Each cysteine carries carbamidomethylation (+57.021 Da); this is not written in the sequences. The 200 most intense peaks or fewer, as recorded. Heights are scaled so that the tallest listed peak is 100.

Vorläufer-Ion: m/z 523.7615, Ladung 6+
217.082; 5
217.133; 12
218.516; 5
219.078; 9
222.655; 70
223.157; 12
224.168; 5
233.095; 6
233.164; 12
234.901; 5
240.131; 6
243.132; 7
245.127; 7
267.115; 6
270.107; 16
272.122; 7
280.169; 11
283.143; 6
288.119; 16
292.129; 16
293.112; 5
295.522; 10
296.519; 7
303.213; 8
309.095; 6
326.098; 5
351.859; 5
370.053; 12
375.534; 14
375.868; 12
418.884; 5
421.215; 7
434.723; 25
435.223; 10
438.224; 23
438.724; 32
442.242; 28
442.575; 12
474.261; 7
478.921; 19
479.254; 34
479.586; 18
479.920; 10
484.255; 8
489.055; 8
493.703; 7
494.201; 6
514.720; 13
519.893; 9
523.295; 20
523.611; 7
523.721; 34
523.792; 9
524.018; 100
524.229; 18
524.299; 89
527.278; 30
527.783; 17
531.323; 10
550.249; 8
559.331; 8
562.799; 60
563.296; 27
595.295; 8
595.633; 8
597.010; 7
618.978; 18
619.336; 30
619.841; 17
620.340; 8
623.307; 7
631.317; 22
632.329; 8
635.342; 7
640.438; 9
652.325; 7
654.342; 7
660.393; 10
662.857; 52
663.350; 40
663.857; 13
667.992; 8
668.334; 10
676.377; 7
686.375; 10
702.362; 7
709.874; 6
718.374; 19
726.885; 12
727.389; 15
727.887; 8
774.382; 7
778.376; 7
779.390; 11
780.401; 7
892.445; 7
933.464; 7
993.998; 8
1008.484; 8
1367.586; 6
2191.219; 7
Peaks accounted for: 222.655 = y3^2+, 223.157 = y3^2+ isotope, 270.107 = AES-H2O internal, 272.122 = b3, 280.169 = y4^2+, 288.119 = AES internal, 351.859 = y9^3+, 375.534 = y10^3+, 375.868 = y10^3+ isotope, 434.723 = y7^2+, 435.223 = y7^2+ isotope, 442.242 = y12^3+, 442.575 = y12^3+ isotope, 527.278 = y9^2+, 527.783 = y9^2+ isotope, 550.249 = KYEE internal, 559.331 = y4, 562.799 = y10^2+, 563.296 = y10^2+ isotope, 619.336 = y11^2+, 619.841 = y11^2+ isotope, 620.340 = y11^2+ 2nd isotope, 654.342 = y12-NH3^2+, 662.857 = y12^2+, 718.374 = y13-NH3^2+, 726.885 = y13^2+, 727.389 = y13^2+ isotope, 727.887 = y13^2+ 2nd isotope, 993.998 = y17^2+
Match: AEAESMYQIKYEELQSLAGKHGDDLRR
Probability: 90%
Modifications: none | Share of listed intensity explained: 38% | Bond coverage: 10 of 26 | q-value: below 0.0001 | Neutral mass: 3136.525 Da

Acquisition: Organisms in this study: Homo sapiens and Mus musculus. Protease for the digest: trypsin. Mass spectrometer: Q Exactive.